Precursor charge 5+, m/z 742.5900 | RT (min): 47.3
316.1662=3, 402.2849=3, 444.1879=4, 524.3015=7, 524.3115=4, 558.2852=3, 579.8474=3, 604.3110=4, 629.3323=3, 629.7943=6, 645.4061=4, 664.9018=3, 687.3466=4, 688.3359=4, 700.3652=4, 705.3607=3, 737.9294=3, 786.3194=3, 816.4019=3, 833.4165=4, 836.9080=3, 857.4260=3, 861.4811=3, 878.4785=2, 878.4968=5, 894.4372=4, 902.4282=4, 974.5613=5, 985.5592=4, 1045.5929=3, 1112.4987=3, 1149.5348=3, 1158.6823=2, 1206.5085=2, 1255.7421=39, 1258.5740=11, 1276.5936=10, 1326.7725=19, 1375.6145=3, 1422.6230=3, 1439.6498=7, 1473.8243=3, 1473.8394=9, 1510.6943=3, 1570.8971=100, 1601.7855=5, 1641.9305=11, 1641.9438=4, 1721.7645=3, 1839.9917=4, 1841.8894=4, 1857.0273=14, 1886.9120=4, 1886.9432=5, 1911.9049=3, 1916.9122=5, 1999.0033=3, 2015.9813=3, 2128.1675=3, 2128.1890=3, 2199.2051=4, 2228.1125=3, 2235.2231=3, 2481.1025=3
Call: QLTFNTQSNNQYAAGTLTNAPFAPIALTDKDKVR
Match probability: 99%
Modifications: none
Precursor mass error: +6.2 ppm
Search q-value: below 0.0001
Observed mass: 3707.914 Da
Assignments: y3 = 402.2849, y5 = 645.4061, y7 = 861.4811, y8 = 974.5613, y9 = 1045.5929, y10 = 1158.6823, y10²⁺ = 579.8474, y11 = 1255.7421, y12 = 1326.7725, y13 = 1473.8394, y14 = 1570.8971, y14³⁺ = 524.3015, y15 = 1641.9305, y16²⁺ = 878.4968, y17 = 1857.0273, y18²⁺ = 985.5592, y20 = 2128.1675, y21 = 2199.2051, b5 = 604.3110, b6 = 705.3607, b7 = 833.4165, b11 = 1276.5936, b12 = 1439.6498, b13 = 1510.6943, y17-NH3 = 1839.9917, b6-H2O = 687.3466, b6-NH3 = 688.3359, b7-NH3 = 816.4019, b8-H2O = 902.4282, b11-H2O = 1258.5740, b12-NH3 = 1422.6230, b16-H2O = 1721.7645, internal-APF = 316.1662, internal-QSNN = 444.1879

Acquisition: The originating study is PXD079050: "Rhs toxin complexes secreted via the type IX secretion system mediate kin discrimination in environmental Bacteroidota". Taxonomy: Chryseobacterium nematophagum. Experimental condition: material: culture supernatant (secreted proteins); genotype: wild type; time: overnight culture; extract: TCA precipitation. Enzyme used for proteolysis: trypsin. The instrument was timsTOF HT.